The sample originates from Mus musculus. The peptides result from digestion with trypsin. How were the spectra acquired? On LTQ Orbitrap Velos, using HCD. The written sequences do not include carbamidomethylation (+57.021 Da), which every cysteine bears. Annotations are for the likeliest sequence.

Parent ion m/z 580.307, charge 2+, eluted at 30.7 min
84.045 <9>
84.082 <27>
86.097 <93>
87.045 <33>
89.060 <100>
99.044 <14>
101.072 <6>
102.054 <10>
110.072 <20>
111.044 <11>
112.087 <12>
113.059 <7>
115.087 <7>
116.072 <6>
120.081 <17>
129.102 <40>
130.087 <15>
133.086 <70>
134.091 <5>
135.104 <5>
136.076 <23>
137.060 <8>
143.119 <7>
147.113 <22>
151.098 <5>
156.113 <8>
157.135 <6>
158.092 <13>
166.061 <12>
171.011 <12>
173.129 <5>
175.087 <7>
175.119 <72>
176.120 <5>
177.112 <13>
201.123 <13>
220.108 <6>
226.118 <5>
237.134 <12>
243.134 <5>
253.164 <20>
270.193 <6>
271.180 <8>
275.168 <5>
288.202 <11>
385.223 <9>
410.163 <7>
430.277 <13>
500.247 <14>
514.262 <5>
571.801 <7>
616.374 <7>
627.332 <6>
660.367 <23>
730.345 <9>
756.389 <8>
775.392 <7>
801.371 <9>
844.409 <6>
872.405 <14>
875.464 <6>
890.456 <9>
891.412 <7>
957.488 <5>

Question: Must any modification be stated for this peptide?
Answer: No reportable modification.

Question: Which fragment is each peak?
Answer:
y1+ 175.12
y2+ 288.20
y4+ 430.28
y6+ 660.37
y7+ 775.39
b2+ 270.19
b3+ 385.22
b4+ 500.25
b6+ 730.35
b7+ 801.37
b8+ 872.41
y1-NH3+ 158.09
y2-NH3+ 271.18
b2-NH3+ 253.16
precursor-NH3++ 571.80
imm. E-H2O 84.05
imm. L/I 86.10
imm. E 102.05
imm. R-NH3 112.09
y1+ 13C 176.12

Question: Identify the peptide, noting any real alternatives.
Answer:
1. LRDDTEAAIR	0.99

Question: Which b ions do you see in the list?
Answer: b2, b3, b4, b6, b7 and b8.

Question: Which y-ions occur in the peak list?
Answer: y1, y2, y4, y6 and y7.

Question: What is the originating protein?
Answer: Neurofilament medium polypeptide (Nefm, P08553), residues 193 to 202.